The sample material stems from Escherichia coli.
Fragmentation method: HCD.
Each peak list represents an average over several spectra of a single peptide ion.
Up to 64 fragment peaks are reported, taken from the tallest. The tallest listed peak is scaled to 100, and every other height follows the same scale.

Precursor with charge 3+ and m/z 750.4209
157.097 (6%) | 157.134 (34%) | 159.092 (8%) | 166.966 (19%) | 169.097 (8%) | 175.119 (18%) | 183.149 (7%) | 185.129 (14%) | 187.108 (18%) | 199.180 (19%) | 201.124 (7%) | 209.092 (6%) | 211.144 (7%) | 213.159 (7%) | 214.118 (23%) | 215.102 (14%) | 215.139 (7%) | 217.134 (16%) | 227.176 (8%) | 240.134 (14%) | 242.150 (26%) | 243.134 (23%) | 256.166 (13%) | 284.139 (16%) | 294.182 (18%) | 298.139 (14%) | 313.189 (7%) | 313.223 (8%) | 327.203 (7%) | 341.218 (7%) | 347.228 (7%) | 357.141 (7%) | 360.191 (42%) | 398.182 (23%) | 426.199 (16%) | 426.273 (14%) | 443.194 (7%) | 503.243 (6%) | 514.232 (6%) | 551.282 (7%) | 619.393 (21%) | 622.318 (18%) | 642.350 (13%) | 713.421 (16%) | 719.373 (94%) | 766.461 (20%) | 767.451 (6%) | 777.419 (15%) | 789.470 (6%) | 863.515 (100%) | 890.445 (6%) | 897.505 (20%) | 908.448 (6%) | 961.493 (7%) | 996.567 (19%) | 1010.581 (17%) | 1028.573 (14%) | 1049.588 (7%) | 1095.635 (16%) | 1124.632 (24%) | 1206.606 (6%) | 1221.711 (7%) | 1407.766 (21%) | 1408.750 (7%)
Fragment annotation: [(175.119, "y1+"), (619.393, "y5+"), (766.461, "y6+"), (863.515, "y7+"), (1010.581, "y8+"), (1124.632, "y9+"), (1407.766, "y11+"), (185.129, "b2+"), (242.150, "b3+"), (341.218, "b4+"), (713.421, "b8+"), (157.134, "a2+"), (313.223, "a4+"), (398.182, "internal-PWN"), (159.092, "W immonium"), (767.451, "y6+ M+1"), (1408.750, "y11+ M+1")]
Putative IDs: {"ALGVTTGIL[Oxidation]PWNFPFFLIAR": "99%"}
PTMs: oxidation on L9
Elemental formula: C111H165N25O25
Share of listed intensity explained: 36%
Bond coverage: 11 of 19
Taxon: Escherichia coli
Order not fixed by the main ion series: A1-L2, T5-I8, P10-W11, F16-A19